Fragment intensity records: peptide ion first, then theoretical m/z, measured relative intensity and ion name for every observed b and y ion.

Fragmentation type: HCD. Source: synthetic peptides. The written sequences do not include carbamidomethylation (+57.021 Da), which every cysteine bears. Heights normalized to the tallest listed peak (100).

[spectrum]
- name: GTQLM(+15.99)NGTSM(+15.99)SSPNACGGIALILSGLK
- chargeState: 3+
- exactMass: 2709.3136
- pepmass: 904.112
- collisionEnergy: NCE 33
       m/e     Height assignment
   147.113         65         y1
   159.076          8         b2
   260.197         13         y2
   287.135         29         b3
   317.218         16         y3
   400.219         17         b4
   404.250         43         y4
   517.334         52         y5
   547.254         20         b5
   630.419         52         y6
   743.503         33         y7
   814.540         88         y8
   984.645         30        y10
  1041.667        100        y11

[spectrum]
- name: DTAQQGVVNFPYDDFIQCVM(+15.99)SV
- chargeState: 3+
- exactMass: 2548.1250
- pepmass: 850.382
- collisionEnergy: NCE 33
       m/e     Height assignment
   118.086         32         y1
   205.118        100         y2
   217.082         42         b2
   288.119         20         b3
   352.154         88         y3
   416.178         37         b4
   601.258         50         b6
   700.326         69         b7
   913.437         26         b9
  1060.506         97        b10

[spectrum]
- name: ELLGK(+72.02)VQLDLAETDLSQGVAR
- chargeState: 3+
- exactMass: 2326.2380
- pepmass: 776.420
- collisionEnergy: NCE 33
       m/e     Height assignment
   175.119         29         y1
   243.134         26         b2
   246.156         26         y2
   345.224          8         y3
   356.218          5         b3
   402.246         40         y4
   413.239          2         b4
   477.287          2      b8^2+
   530.305         34         y5
   534.800          5      b9^2+
   591.342          4     b10^2+
   613.356         24         b5
   617.337        100         y6
   712.424         26         b6
   730.421         69         y7
   799.420          3     b14^2+
   840.483         20         b7
   845.448         60         y8
   946.495         73         y9
   953.567          7         b8
  1068.594         42         b9
  1075.538         56        y10
  1146.575         36        y11
  1181.678         10        b10
  1252.715          3        b11
  1259.659          7        y12
  1374.686          8        y13
  1487.770          3        y14
  1615.829          2        y15

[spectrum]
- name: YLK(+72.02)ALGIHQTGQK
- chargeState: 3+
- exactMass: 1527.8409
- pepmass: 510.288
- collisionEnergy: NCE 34
       m/e     Height assignment
   147.113        100         y1
   239.139         20      b3^2+
   275.171          7         y2
   277.155         15         b2
   332.193         13         y3
   349.683         42      y6^2+
   433.241         32         y4
   434.735         26      y8^2+
   477.271         23         b3
   491.277         30      y9^2+
   526.796         53     y10^2+
   548.308         10         b4
   561.299         38         y5
   626.854         65     y11^2+
   627.846         18     b11^2+
   683.396         16     y12^2+
   698.358         79         y6
   868.464         86         y8
   981.548         48         y9
  1052.585         52        y10

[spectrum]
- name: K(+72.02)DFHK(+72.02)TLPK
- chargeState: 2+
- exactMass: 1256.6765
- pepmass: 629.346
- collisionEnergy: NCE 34
       m/e     Height assignment
   147.113         23         y1
   244.166        100         y2
   316.150         15         b2
   357.250          8         y3
   398.240          5      y6^2+
   400.701          3      b5^2+
   451.224          6      b6^2+
   458.297          6         y4
   463.219         10         b3
   471.774          9      y7^2+
   529.287          3      y8^2+
   600.278         12         b4
   658.413         15         y5
   795.472         13         y6
   800.394         20         b5
   901.441         26         b6
   942.541         11         y7
  1014.525         29         b7
  1057.568          9         y8

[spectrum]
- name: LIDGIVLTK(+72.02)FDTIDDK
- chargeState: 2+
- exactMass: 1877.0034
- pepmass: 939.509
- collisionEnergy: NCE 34
       m/e     Height assignment
   147.113         17         y1
   227.175         43         b2
   262.140         44         y2
   342.202         27         b3
   377.167         46         y3
   399.224        100         b4
   490.251         19         y4
   512.308         19         b5
   591.298         63         y5
   611.376         20         b6
   706.325         44         y6
   853.394         65         y7
  1053.510         46         y8
  1154.558         83         y9
  1267.642         84        y10
  1366.710         69        y11
  1479.794         10        y12
  1536.816          8        y13
  1651.843         18        y14

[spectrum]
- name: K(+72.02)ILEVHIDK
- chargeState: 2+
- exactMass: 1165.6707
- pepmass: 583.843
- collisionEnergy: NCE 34
       m/e     Height assignment
   147.113         19         y1
   262.140         14         y2
   314.207         24         b2
   375.224         13         y3
   396.734          2      b6^2+
   427.243          2      y7^2+
   427.292          9         b3
   512.283         51         y4
   556.334          5         b4
   611.351         21         y5
   655.403          5         b5
   740.394         25         y6
   792.461          8         b6
   853.478        100         y7
   905.545          2         b7
   966.562         21         y8
  1020.572          3         b8

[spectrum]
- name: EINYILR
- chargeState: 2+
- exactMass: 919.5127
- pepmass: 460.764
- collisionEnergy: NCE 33
       m/e     Height assignment
   175.119         42         y1
   243.134          5         b2
   282.679          1      y4^2+
   288.203         51         y2
   357.177          2         b3
   401.287         54         y3
   520.240          1         b4
   564.350         46         y4
   678.393        100         y5
   746.408          1         b6
   791.477          3         y6

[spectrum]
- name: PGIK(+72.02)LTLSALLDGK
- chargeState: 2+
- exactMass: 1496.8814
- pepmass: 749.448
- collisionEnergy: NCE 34
       m/e     Height assignment
   147.113         19         y1
   155.081         76         b2
   204.134         68         y2
   268.166         34         b3
   319.161         55         y3
   398.252          1      b7^2+
   432.245         38         y4
   441.768          2      b8^2+
   459.269          1      y9^2+
   468.282        100         b4
   545.329         22         y5
   581.366         37         b5
   615.869          2     y11^2+
   616.366         19         y6
   682.413         13         b6
   703.398         34         y7
   795.497          9         b7
   816.483         24         y8
   882.529          6         b8
   917.530         64         y9
   953.567         15         b9
  1030.614         55        y10
  1066.651          6        b10
  1179.735          2        b11
  1230.730         35        y11
  1343.814          3        y12
  1400.836          9        y13

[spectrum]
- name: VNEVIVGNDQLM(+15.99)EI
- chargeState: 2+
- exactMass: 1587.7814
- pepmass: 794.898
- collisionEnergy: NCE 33
       m/e     Height assignment
   214.119         34         b2
   343.161        100         b3
   408.180         16         y3
   442.230         35         b4
   521.264          7         y4
   555.314         23         b5
   654.382          7         b6
  1034.482          7         y9

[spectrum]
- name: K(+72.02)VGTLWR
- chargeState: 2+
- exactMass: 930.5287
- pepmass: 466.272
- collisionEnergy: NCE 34
       m/e     Height assignment
   175.119         15         y1
   300.192          3         b2
   357.213          1         b3
   361.198          4         y2
   458.261          1         b4
   474.282          5         y3
   575.330          5         y4
   632.352        100         y5
   731.420         29         y6